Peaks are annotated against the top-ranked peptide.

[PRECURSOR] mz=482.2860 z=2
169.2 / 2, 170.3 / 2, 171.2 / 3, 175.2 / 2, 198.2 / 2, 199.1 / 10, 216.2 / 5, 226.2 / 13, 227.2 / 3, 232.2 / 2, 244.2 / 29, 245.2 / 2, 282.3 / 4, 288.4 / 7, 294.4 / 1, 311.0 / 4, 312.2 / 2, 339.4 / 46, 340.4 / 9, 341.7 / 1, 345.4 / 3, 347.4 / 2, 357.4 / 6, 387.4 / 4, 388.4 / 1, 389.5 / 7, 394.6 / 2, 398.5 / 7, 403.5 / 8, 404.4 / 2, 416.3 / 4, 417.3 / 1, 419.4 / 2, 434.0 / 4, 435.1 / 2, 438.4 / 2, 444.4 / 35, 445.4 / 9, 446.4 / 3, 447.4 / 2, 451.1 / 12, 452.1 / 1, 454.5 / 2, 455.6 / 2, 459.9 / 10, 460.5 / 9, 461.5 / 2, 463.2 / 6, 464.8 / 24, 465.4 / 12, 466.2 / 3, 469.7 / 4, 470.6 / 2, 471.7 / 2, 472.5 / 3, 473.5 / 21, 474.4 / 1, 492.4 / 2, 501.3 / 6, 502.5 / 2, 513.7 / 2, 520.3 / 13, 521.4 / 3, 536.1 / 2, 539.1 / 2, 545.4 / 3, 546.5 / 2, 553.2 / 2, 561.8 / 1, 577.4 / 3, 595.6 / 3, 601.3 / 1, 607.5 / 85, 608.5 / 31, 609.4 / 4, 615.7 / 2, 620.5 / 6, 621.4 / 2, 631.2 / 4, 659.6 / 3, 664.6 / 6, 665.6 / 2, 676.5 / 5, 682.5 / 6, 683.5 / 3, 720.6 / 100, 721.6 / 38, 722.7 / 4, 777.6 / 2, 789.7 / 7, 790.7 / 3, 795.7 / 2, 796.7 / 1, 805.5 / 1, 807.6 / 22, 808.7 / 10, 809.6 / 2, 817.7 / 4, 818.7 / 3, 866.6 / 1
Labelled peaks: y1 (175.2); a2 (216.2); b2-H2O (226.2); b2 (244.2); y2 (288.4); b3-H2O (339.4); b3 (357.4); y3 (387.4); y4 (444.4); y4 isotope (445.4); prec-H2O²⁺ (473.5); b4 (520.3); b4 isotope (521.4); b5 (577.4); y5 (607.5); y5 isotope (608.5); b6 (676.5); y6 (720.6); y6 isotope (721.6); y7 (807.6); y7 isotope (808.7)
Best hit: (cam)-VSIYGVIR [strong]
Molecular formula: C44H74N12O12
Calculated monoisotopic mass: 962.5549 Da
Error: +2.6 ppm
Bond coverage: 7 of 7
From protein: Tenascin (TNC, P24821)
Measured neutral mass: 962.557 Da
Order not fixed by the main ion series: none

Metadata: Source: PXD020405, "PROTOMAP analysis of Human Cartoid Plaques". Sample organism: Homo sapiens. The sample: material: carotid atherosclerotic plaque tissue; clinical group: carotid atherosclerosis; method: SDS-PAGE in-gel tryptic digest, label-free LC-MS/MS; fraction: gel band 1. The digest was prepared with trypsin. The spectra were recorded with CID fragmentation. The fragment scans are low resolution (about ±0.5 m/z).